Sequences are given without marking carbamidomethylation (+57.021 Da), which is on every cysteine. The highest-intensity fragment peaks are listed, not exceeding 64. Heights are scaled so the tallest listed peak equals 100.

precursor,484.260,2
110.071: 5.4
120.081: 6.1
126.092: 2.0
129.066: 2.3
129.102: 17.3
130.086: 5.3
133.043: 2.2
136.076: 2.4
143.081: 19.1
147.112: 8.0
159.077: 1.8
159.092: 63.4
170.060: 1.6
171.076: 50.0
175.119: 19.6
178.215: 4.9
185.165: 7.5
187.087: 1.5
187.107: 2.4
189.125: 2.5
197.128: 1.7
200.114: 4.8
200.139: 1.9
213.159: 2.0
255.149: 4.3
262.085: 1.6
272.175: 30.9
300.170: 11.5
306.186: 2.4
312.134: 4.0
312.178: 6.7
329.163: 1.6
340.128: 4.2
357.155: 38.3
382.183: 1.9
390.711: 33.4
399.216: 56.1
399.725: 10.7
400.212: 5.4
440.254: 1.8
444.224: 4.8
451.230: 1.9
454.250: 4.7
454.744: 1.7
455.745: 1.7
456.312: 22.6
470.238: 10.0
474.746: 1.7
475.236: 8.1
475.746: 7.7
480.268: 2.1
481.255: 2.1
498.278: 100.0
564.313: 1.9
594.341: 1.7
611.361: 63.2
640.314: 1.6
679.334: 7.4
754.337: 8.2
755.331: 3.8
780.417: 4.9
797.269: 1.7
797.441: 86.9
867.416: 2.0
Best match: [Acetyl]-QWIVSHR
ID confidence: fairly high, 90%
PTMs: acetylation on the N-terminus; Calculated mass: 966.5035 Da; Precursor neutral mass: 966.505 Da
Marked peaks: immonium H (110.071) | a1 (143.081) | immonium W (159.092) | b1 (171.076) | y1 (175.119) | int(IV-CO) (185.165) | int(VS) (187.107) | int(IV) (213.159) | int(WI-CO) (272.175) | int(WI) (300.170) | y5^2 (306.186) | y2 (312.178) | a2 (329.163) | b2-NH3 (340.128) | b2 (357.155) | y3-NH3 (382.183) | y6-NH3^2 (390.711) | b3 (470.238) | precursor-NH3^2 (475.746) | y4-H2O (480.268) | y4-NH3 (481.255) | y4 (498.278) | y5-NH3 (594.341) | y5 (611.361) | y6-NH3 (780.417) | y6 (797.441)

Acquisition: Experimental condition: run type: standard; material: synthetic tryptic peptide pool. Data were collected with HCD fragmentation on Orbitrap Fusion ETD. These are synthetic peptides, not a digest.